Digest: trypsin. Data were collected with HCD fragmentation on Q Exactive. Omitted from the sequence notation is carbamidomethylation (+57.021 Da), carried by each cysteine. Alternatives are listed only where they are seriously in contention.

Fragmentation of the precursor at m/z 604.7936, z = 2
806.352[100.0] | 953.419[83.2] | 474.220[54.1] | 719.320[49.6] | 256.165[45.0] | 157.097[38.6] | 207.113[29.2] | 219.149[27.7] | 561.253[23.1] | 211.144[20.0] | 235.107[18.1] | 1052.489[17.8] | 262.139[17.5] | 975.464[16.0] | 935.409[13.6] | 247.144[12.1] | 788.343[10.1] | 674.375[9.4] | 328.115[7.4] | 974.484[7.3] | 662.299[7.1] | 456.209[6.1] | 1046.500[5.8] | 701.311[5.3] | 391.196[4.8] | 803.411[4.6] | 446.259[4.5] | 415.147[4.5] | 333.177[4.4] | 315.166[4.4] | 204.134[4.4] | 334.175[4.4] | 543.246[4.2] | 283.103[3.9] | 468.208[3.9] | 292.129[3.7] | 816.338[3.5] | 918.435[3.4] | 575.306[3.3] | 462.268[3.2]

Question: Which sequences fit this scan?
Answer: {"GVVFSGTSPDDK": "99%"}

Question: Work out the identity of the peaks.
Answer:
mz,ion
157.097,b2
219.149,internal VF-CO
247.144,internal VF
256.165,b3
262.139,y2
328.115,internal PDD
334.175,internal VFS
391.196,internal VFSG
415.147,internal SPDD
456.209,y4-H2O
468.208,y9-H2O^2+
474.220,y4
543.246,y5-H2O
561.253,y5
662.299,y6
701.311,y7-H2O
719.320,y7
788.343,y8-H2O
806.352,y8
935.409,y9-H2O
953.419,y9
1052.489,y10
Probably co-isolated: YAGNEVEIEGK, charge 2, m/z 604.79; its peaks: y2 204.134, b2 235.107, b3 292.129, y3 333.177, y4 446.259, y5 575.306, y6 674.375, y7 803.411, y9 974.484